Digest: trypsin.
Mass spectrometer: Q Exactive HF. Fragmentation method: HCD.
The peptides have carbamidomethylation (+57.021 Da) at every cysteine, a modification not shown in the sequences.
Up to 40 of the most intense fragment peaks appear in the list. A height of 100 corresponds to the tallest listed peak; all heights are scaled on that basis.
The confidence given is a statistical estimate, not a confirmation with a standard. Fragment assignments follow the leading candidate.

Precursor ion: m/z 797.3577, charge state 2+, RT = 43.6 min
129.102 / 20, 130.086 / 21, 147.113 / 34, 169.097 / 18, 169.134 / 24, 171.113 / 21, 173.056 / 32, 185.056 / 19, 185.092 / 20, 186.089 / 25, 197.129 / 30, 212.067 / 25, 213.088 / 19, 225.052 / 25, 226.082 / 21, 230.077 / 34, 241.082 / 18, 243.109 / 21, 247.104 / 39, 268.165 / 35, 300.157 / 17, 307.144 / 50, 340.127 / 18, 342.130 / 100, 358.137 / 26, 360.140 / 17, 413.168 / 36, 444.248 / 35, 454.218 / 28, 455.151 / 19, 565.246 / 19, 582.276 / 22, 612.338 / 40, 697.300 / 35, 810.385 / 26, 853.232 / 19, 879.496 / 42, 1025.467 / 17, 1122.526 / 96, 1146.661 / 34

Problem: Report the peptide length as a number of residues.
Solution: The peptide has 14 residues.

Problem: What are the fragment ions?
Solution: y1-H2O at 129.102 | y1-NH3 at 130.086 | y1 at 147.113 | b2 at 173.056 | internal PS at 185.092 | internal GQ at 186.089 | b3-H2O at 212.067 | b3 at 230.077 | internal QN at 243.109 | y2 at 307.144 | b4-H2O at 340.127 | b4 at 358.137 | b5-NH3 at 455.151 | y4-NH3 at 565.246 | y4 at 582.276 | y5 at 697.300 | y6 at 810.385 | y8 at 1025.467 | y9 at 1122.526

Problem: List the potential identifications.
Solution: DGGQNPSQLDQFCK (0.99)

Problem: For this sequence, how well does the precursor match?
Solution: A theoretical m/z of 797.3517 puts the error at +7.5 ppm.

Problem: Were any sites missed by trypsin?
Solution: Missed cleavages: none.

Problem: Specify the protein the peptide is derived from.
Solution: Ras-related protein Rab (A0ABI7WV51), residues 291 to 304.